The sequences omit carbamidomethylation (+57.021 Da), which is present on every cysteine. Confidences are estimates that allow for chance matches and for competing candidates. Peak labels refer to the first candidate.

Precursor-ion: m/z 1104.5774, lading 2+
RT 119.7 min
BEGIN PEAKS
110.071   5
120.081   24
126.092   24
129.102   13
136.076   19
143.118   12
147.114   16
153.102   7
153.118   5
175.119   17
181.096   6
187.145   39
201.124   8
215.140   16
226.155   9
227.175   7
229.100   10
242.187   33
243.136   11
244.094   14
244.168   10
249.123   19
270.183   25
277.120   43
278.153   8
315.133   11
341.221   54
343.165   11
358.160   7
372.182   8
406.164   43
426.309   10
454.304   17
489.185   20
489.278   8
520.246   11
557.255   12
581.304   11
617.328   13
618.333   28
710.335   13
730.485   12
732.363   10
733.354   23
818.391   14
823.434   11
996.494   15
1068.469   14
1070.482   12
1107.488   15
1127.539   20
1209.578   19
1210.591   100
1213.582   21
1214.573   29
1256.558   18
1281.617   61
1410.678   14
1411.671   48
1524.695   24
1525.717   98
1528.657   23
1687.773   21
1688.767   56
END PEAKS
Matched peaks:
mz,ion
147.114,y1 +K
244.168,y2 +P
581.304,y5 +YSS
710.335,y6 +E
823.434,y7 +I
1214.573,y10 +FED
1528.657,y13 +ANE
270.183,b2 +K(+42.01)V
341.221,b3 +A
454.304,b4 +I
129.102,y1-18
226.155,y2-18
489.278,b9-17^2+
143.118,a1
242.187,a2
426.309,a4
315.133,internal ANE
406.164,internal EFE
120.081,imm F
126.092,imm K(ac)-17
136.076,imm Y
Proposed peptide: K(+42.01)VAIILANEFEDIEYSSPK 90%
Modified residues: acetylation on K1
Share of listed intensity explained: 31%
Backbone bonds with an ion: 10 of 18
Taxon: Staphylococcus aureus
Measured neutral mass: 2207.140 Da

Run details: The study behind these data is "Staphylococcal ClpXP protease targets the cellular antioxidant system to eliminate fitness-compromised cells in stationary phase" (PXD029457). The origin of the sample is Staphylococcus aureus. The proteins were cleaved with trypsin. The instrument in this experiment was Orbitrap Fusion Lumos.